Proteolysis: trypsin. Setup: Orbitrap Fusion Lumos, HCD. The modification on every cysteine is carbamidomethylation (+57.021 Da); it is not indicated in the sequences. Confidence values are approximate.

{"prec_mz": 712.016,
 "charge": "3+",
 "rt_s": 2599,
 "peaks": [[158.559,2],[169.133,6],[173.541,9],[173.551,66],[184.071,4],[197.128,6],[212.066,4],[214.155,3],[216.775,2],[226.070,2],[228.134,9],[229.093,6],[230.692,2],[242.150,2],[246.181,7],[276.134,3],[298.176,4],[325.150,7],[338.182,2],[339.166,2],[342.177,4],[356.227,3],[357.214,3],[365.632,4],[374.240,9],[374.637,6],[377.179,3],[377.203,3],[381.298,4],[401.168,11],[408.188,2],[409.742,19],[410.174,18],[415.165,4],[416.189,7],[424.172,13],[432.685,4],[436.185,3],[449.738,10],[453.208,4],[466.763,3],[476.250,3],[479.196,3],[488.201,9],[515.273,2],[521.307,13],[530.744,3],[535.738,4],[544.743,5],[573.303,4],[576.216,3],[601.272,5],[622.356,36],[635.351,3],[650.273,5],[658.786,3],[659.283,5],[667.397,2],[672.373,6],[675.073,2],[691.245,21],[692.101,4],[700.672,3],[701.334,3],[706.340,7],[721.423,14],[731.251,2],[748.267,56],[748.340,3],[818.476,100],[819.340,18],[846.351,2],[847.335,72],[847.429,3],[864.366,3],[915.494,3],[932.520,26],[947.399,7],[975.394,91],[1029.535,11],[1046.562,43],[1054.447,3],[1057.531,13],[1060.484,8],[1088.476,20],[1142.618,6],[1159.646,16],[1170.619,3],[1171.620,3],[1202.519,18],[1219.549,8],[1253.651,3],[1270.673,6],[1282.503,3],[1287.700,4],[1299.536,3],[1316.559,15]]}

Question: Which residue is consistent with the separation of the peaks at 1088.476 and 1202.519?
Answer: Subtraction gives 114.043, which matches the residue mass of asparagine (N) (114.043).

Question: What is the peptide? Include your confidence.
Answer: SRGDCDGVQINNPVTFQVK (prob. 99%)

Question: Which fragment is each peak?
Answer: y2 246.181, y3 374.240, y4 521.307, y5 622.356, y6 721.423, y7 818.476, y7²⁺ 409.742, y8 932.520, y8²⁺ 466.763, y9 1046.562, y10 1159.646, y11 1287.700, b4 416.189, b5 576.216, b6 691.245, b7 748.267, b7²⁺ 374.637, b8 847.335, b8²⁺ 424.172, b9 975.394, b9²⁺ 488.201, b10 1088.476, b10²⁺ 544.743, b11 1202.519, b12 1316.559, b12²⁺ 658.786, y3-H2O 356.227, y3-NH3 357.214, y8-NH3 915.494, y9-NH3 1029.535, y9-NH3²⁺ 515.273, y10-NH3 1142.618, y11-NH3 1270.673, y11-H2O²⁺ 635.351, b7-H2O²⁺ 365.632, b8-H2O²⁺ 415.165, b9-H2O²⁺ 479.196, b10-H2O²⁺ 535.738, b12-NH3 1299.536, b12-NH3²⁺ 650.273, b14-NH3²⁺ 748.340, a8 819.340, a9 947.399, a10 1060.484, p-NH3³⁺ 706.340, internal PV-CO 169.133, internal PV 197.128, internal QI-CO 214.155, internal VQ 228.134, internal NN 229.093, internal QI 242.150, internal FQ 276.134, internal PVT 298.176, internal INN 342.177, internal TFQ 377.179, internal VTFQ 476.250, internal PVTFQ 573.303, internal PVTFQV 672.373